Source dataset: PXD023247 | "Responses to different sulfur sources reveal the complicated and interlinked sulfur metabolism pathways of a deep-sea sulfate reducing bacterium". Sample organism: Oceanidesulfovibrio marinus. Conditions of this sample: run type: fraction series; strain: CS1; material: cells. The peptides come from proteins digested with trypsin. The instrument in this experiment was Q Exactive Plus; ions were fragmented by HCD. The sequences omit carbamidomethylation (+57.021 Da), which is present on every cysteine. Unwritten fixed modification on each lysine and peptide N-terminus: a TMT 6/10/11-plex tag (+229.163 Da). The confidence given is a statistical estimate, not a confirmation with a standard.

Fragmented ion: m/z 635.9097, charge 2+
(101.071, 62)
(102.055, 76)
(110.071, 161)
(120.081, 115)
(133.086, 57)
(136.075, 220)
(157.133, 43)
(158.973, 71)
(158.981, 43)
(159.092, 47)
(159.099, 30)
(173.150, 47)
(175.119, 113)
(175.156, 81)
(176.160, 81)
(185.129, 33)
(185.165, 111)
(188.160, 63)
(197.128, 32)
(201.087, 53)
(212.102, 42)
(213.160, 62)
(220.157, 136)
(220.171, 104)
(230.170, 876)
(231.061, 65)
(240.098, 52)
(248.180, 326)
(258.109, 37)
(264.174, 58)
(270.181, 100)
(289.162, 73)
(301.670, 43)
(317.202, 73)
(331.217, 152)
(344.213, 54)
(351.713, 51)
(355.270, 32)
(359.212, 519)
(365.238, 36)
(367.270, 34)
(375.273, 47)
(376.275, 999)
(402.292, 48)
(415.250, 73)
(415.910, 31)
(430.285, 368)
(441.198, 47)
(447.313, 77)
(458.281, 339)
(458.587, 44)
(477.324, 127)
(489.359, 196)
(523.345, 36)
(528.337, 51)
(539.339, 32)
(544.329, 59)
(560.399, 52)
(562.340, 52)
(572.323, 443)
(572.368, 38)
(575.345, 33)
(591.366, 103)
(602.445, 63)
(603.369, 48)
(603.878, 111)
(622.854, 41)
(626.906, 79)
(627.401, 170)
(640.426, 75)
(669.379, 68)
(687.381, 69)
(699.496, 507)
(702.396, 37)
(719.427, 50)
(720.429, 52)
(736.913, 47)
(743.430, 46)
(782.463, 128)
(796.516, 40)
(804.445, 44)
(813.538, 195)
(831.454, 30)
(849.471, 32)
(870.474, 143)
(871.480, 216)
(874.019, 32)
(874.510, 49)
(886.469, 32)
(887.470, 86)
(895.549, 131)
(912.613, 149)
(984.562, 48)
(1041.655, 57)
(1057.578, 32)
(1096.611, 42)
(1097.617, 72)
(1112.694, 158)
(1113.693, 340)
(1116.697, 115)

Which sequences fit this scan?
- EVNPLLK: 99%

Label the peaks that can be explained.
376.275 y1 | 230.170 whole tag | 359.212 b1 | 699.496 y4 | 572.323 b3 | 430.285 a2 | 458.281 b2 | 489.359 y2 | 813.538 y5 | 627.401 p-NH3++ | 331.217 a1 | 912.613 y6 | 895.549 b6 | 782.463 b5 | 626.906 p-H2O++ | 102.055 imm. E | 669.379 b4 | 602.445 y3 | 544.329 a3 | 212.102 internal NP | 796.516 y5-NH3

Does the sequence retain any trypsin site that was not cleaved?
No.

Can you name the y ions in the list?
y1, y2, y3, y4, y5 and y6.

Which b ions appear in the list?
b1, b2, b3, b4, b5 and b6.

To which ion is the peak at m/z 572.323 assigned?
You are looking at b3 at m/z 572.323, which corresponds to the first 3 residues (EVN), charge 1+.